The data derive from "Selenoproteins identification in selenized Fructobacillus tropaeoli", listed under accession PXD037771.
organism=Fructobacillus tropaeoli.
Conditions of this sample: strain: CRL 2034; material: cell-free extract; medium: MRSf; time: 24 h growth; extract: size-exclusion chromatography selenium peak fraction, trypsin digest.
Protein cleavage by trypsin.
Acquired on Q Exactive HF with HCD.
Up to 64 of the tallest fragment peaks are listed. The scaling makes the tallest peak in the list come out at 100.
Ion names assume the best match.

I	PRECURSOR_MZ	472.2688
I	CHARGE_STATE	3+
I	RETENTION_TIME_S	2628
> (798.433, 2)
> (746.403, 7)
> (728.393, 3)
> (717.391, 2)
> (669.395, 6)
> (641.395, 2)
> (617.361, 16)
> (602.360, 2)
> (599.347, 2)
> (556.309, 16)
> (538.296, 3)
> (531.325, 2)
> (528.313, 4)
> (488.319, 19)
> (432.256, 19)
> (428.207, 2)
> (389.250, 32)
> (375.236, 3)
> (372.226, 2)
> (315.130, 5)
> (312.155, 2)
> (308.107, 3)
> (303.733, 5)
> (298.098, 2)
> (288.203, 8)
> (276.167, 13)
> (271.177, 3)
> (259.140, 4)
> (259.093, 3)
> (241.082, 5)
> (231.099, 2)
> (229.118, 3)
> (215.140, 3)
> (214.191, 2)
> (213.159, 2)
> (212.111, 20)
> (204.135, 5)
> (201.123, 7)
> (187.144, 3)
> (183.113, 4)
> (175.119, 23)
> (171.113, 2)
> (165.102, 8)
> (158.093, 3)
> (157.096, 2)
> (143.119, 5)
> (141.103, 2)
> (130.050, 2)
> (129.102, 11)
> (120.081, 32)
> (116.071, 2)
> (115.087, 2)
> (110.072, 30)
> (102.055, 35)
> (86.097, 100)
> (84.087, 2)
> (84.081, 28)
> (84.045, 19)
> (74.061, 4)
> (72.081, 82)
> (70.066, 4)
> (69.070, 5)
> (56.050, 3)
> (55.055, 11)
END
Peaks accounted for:
ion	m/z
imm. L/I	86.097
imm. V	72.081
imm. E	102.055
y3	389.250
imm. K-NH3	84.081
y1	175.119
y4	488.319
imm. E-H2O	84.045
b6	556.309
y5	617.361
y2	288.203
internal-VT	201.123
y6	746.403
b7	669.395
internal-EE-H2O	241.082
internal-GI-CO	143.119
internal-DAAG	315.130
imm. T	74.061
a6	528.313
internal-VT-H2O	183.113
y1-NH3	158.093
internal-EE	259.093
y6-H2O	728.393
y2-NH3	271.177
internal-TI-CO	187.144
b6-H2O	538.296
internal-TI	215.140
internal-ID	229.118
a7	641.395
y5-H2O	599.347
y3-NH3	372.226
internal-EE-CO	231.099
a2	214.191
internal-GI	171.113
b8	798.433
Candidates, best first:
#1 KIDAAGIEEVTIR | 99%
Molecular formula: C61H107N17O21
Calculated mass: 1413.7827 Da
Precursor error: +1.3 ppm
Backbone bonds with an ion: 7 of 12
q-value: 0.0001
Taxon: Fructobacillus tropaeoli